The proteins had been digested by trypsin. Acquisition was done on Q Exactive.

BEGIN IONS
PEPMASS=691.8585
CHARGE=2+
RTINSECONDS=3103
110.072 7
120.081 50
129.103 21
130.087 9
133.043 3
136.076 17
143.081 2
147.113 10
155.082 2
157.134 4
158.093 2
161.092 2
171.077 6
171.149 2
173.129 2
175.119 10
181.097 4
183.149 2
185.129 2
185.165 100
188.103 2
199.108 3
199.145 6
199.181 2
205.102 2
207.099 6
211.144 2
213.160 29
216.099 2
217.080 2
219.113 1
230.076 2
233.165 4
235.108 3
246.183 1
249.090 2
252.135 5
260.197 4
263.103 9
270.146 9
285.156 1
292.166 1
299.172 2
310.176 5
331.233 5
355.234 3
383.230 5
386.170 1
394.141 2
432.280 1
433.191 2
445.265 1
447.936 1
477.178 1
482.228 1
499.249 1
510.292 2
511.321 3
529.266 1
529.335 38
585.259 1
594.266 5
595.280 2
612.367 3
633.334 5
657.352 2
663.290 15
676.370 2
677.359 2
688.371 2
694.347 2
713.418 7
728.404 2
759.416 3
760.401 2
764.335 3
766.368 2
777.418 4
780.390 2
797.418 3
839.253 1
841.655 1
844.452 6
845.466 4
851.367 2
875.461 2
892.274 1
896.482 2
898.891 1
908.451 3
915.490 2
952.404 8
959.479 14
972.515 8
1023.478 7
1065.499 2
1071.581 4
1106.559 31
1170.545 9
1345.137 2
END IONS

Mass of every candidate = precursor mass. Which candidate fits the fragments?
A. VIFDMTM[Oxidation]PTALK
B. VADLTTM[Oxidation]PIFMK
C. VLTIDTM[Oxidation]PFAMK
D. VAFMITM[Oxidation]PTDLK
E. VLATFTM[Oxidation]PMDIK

Option A. Compare the matched b and y ions: 11 for A, 1 for B, 3 for C, 2 for D and 5 for E.

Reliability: very high
Peak identities: 185.165 is a2 | 120.081 is imm. F | 529.335 is y5 | 1106.559 is y10-CH4SO | 213.160 is b2 | 129.103 is y1-H2O | 147.113 is y1 | 1170.545 is y10 | 270.146 is internal-PTA | 263.103 is internal-FD | 130.087 is y1-NH3 | 713.418 is y7-CH4SO | 1023.478 is y9 | 331.233 is y3 | 252.135 is internal-PTA-H2O | 383.230 is internal-PTAL | 777.418 is y7 | 157.134 is internal-AL-CO | 181.097 is internal-PT-H2O | 260.197 is y2 | 235.108 is internal-FD-CO | 511.321 is y5-H2O | 759.416 is y7-H2O | 908.451 is y8 | 199.108 is internal-PT | 760.401 is y7-NH3 | 185.129 is internal-AL | 676.370 is y6 | 249.090 is internal-TM[Oxidation] | 394.141 is internal-FDM | 432.280 is y4